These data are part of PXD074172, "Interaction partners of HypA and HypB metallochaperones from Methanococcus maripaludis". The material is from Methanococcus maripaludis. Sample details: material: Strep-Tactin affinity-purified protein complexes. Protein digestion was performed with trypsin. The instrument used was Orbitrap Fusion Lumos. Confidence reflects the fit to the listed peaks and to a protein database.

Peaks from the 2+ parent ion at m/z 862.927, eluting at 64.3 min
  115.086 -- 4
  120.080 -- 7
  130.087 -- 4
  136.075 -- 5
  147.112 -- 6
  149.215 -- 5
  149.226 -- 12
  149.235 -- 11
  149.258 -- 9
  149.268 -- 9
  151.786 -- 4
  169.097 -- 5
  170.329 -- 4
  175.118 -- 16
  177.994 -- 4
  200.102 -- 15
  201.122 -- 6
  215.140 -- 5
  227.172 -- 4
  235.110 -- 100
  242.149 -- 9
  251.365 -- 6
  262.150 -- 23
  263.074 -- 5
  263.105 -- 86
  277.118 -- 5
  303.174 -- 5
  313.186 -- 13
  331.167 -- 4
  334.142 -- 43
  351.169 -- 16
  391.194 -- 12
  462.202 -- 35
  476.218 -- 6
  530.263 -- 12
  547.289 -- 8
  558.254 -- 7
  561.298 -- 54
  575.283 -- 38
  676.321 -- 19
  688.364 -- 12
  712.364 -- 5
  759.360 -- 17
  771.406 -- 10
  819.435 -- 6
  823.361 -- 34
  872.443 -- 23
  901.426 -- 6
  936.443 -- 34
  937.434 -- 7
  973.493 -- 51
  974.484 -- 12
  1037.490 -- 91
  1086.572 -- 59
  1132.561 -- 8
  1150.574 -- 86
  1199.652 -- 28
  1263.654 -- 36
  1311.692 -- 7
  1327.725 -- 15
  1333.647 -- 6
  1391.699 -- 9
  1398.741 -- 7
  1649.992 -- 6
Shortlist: {"M(+31.99)VAQLLTLM(+15.99)DGLESR": "85%"}
Modifications: dioxidation on M1 and oxidation on M9; Molecular formula: C71H125N19O26S2; Share of listed intensity explained: 82%; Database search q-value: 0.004; Order not shown by the fragments: M1-V2, G11-L12
Ions assigned: 175.118 y1 | 200.102 internal-AQ | 215.140 internal-LT | 235.110 a2 | 242.149 internal-QL | 262.150 y2 | 263.105 b2 | 313.186 internal-AQL | 334.142 b3 | 391.194 y3 | 462.202 b4 | 547.289 a5 | 558.254 b5-NH3 | 561.298 y5 | 575.283 b5 | 676.321 y6 | 688.364 b6 | 759.360 y7-CH4SO | 771.406 b7-H2O | 823.361 y7 | 872.443 y8-CH4SO | 936.443 y8 | 973.493 y9-CH4SO | 1037.490 y9 | 1086.572 y10-CH4SO | 1132.561 y10-H2O | 1150.574 y10 | 1199.652 y11-CH4SO | 1263.654 y11 | 1327.725 y12-CH4SO | 1391.699 y12